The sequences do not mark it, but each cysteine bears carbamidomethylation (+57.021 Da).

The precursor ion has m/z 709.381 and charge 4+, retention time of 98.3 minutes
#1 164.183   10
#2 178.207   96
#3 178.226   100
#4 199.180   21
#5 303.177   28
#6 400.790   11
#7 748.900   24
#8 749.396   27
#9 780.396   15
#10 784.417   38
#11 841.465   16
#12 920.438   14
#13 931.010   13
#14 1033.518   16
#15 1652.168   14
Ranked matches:
- LIEEK[GG]GAVEALAAALAHISGATSVDQR (toss-up)
Matched peaks: b_6 784.417 | y_2 303.177 | y_15++ isotope 749.396 | y_15++ 748.900 | a_2 199.180 | y_10 1033.518 | y_9 920.438

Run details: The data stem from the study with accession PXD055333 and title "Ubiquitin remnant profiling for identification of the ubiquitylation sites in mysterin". In terms of species, the sample is from Homo sapiens. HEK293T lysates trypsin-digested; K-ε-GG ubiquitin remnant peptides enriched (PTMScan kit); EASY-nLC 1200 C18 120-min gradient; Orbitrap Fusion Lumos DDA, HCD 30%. Recorded for this sample: strain: HEK293T; material: cells; genotype: mysterin RING finger and RZ finger mutant (H4014N/H4509A) overexpression; extract: K-ε-GG ubiquitin remnant peptide enrichment. The sample was digested using trypsin. Acquired on Orbitrap Fusion Lumos with HCD.